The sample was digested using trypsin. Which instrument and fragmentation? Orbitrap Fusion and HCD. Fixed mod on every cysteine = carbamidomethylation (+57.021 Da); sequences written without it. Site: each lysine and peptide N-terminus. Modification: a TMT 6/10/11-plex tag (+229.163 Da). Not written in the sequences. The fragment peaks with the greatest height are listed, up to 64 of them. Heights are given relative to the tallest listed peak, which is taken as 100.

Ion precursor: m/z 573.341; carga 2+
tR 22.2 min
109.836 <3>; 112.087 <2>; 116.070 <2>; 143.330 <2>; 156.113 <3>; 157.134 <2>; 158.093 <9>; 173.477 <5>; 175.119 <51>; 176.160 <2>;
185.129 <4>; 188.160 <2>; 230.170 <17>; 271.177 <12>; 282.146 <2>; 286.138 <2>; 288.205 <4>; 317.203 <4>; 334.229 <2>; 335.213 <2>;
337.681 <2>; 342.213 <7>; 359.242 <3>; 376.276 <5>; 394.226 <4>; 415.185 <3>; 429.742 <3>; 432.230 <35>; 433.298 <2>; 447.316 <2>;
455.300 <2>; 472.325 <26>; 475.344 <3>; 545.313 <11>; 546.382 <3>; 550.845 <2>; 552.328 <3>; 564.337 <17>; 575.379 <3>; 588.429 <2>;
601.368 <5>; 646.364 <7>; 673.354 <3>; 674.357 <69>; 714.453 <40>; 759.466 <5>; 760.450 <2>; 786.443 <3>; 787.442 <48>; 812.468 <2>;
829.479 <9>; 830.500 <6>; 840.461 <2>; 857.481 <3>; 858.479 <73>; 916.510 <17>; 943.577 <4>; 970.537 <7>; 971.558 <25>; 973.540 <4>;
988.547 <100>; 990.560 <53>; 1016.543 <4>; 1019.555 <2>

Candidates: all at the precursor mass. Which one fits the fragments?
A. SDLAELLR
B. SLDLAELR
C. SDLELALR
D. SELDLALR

C - SDLELALR.

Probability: 0.99
Assignments: 112.087 is R-NH3 immonium, 157.134 is int LA-CO, 158.093 is y1-NH3, 175.119 is y1, 185.129 is int LA, 230.170 is intact tag, 271.177 is y2-NH3, 288.205 is y2, 317.203 is b1, 342.213 is y3-NH3, 359.242 is y3, 432.230 is b2, 455.300 is y4-NH3, 472.325 is y4, 545.313 is b3, 564.337 is prec-H2O++, 601.368 is y5, 646.364 is a4, 674.357 is b4, 714.453 is y6, 787.442 is b5, 829.479 is y7, 840.461 is b6-H2O, 858.479 is b6, 971.558 is b7